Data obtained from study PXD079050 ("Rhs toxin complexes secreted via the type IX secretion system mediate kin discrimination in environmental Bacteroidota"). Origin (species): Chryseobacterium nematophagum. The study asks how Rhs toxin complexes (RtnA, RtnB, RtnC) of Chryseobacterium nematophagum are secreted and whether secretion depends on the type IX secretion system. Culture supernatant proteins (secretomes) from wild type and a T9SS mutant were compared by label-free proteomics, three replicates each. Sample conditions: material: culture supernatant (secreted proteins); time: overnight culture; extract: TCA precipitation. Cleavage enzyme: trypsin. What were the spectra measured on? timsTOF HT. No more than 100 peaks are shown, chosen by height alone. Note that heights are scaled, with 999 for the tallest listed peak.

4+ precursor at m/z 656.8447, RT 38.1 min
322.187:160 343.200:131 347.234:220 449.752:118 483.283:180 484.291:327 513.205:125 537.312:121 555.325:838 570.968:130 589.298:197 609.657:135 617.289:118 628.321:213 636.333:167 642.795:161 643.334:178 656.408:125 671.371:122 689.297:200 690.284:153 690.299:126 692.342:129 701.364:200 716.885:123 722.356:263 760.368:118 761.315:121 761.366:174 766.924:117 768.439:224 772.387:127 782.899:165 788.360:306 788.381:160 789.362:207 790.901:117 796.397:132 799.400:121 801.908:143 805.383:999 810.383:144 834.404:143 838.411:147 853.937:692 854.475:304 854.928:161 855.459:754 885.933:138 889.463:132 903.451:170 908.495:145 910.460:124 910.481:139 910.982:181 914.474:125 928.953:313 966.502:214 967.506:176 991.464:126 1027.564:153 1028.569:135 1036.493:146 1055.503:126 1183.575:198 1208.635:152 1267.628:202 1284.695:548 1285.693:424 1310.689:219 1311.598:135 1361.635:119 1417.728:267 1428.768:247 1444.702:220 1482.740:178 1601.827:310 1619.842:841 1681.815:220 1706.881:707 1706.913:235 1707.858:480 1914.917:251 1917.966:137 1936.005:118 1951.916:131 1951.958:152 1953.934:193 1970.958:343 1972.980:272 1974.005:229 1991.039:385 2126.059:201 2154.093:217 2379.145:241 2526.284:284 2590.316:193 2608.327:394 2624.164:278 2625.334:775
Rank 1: VKDQYGNISSTFKETASNVAHTVK
Probability correct: 0.99
Modifications: none | Elemental formula: C114H182N32O39 | Theoretical neutral mass: 2623.3242 Da | Precursor mass error: +9.7 ppm | Intensity explained: 48% | Taxon: Chryseobacterium nematophagum | Observed mass: 2623.350 Da | Order not fixed by the main ion series: V1-D3, G6-N7, T11-F12, K13-E14, T15-A16, V23-K24
Peak labels:
343.200	b3
347.234	y3
484.291	y4
537.312	y5-H2O
555.325	y5
617.289	b5-NH3
766.924	y14²⁺
768.439	y7
788.360	b7-NH3
789.362	b7-NH3 13C
790.901	b14-NH3²⁺
799.400	b14²⁺
801.908	y15-NH3²⁺
805.383	b7
853.937	y16²⁺
855.459	y8
908.495	y9-H2O
910.481	y17²⁺
910.982	y17²⁺ 13C
928.953	b17²⁺
1027.564	y10
1028.569	y10 13C
1284.695	y12
1285.693	y12 13C
1601.827	y15-H2O
1619.842	y15
1681.815	b15-NH3
1706.881	y16
1953.934	b18-NH3
1970.958	b18
1972.980	y19-H2O
1991.039	y19
2154.093	y20
2379.145	b22